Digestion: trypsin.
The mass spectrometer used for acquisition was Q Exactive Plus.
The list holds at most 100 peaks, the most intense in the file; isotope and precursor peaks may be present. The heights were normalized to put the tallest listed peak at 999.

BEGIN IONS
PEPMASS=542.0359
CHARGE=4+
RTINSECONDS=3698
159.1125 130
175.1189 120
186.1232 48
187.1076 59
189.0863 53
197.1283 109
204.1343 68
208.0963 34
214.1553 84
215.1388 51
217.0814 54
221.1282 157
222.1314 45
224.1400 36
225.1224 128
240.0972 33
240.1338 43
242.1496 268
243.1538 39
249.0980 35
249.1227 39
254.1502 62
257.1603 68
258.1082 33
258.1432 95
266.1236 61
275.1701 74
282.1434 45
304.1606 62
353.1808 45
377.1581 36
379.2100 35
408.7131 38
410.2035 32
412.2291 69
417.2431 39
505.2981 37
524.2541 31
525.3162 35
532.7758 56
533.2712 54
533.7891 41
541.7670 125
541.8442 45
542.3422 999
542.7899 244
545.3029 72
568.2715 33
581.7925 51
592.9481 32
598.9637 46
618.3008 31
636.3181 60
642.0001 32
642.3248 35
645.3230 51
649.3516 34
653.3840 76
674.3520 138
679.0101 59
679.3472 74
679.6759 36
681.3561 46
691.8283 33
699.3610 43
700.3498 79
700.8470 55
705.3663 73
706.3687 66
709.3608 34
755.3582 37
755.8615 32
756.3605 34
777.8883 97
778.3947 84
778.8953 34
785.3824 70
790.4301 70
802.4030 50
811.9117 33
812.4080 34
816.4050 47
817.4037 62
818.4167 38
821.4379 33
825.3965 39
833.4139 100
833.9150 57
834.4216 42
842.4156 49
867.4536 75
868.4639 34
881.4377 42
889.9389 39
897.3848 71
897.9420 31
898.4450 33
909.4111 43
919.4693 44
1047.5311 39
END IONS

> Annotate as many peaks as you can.
| m/z | ion |
|---|---|
| 275.1701 | y2 +QK |
| 412.2291 | y3 +H |
| 525.3162 | y4 +L |
| 653.3840 | y5 +Q |
| 790.4301 | y6 +H |
| 919.4693 | y7 +E |
| 1047.5311 | y8 +Q |
| 645.3230 | y10^2 +LE |
| 709.3608 | y11^2 +Q |
| 777.8883 | y12^2 +H |
| 642.0001 | y15^3 +LQQ |
| 242.1496 | b2 +IQ |
| 257.1603 | y2-18 |
| 258.1432 | y2-17 |
| 636.3181 | y10-18^2 |
| 700.3498 | y11-18^2 |
| 833.4139 | y13-17^2 |
| 224.1400 | b2-18 |
| 225.1224 | b2-17 |
| 811.9117 | b13-18^2 |
| 214.1553 | a2 |
| 379.2100 | HQL internal |
| 243.1538 | b2 isotope |
| 700.8470 | y11-18^2 isotope |
| 778.3947 | y12^2 isotope |
| 778.8953 | y12^2 2nd isotope |
| 812.4080 | b13-18^2 isotope |
| 833.9150 | y13-17^2 isotope |
| 834.4216 | y13-17^2 2nd isotope |

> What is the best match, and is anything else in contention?
IQLQQHQLEQEHQLHQK - 0.98